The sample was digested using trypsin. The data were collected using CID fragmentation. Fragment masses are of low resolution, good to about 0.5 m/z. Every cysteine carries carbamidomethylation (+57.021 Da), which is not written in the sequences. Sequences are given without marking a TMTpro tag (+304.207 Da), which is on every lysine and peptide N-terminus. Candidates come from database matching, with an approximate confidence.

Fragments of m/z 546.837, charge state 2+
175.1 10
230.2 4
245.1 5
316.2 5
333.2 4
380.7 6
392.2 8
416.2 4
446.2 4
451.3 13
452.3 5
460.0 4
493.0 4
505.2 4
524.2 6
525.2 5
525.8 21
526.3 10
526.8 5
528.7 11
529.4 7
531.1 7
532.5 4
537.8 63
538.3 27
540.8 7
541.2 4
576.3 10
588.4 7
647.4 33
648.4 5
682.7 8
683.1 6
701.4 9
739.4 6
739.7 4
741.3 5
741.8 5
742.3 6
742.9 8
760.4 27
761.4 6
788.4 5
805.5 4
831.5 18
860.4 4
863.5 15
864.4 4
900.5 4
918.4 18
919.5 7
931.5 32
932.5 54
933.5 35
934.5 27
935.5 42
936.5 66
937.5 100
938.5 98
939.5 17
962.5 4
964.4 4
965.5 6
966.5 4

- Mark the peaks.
  y1 = 175.1 | y3 = 333.2 | y4 = 446.2 | y6 = 588.4 | y7 = 701.4 | b1 = 392.2 | b2 = 505.2 | b3 = 576.3 | b4 = 647.4 | b5 = 760.4 | b6 = 831.5 | b7 = 918.4 | y2-NH3 = 245.1 | y3-NH3 = 316.2 | b7-H2O = 900.5 | precursor-H2O^2 = 537.8 | b4 iso1 = 648.4 | b5 iso1 = 761.4 | b7 iso1 = 919.5

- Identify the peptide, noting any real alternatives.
  1) SLAALASR [almost certain, 99%]

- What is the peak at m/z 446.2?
  The peak at m/z 446.2 comes from y4, that is, the last 4 residues (LASR), charge 1+.

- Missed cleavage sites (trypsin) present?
  There are none.

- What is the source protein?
  Large ribosomal subunit protein bL20m (MRPL20, Q9BYC9), residues 115 to 122.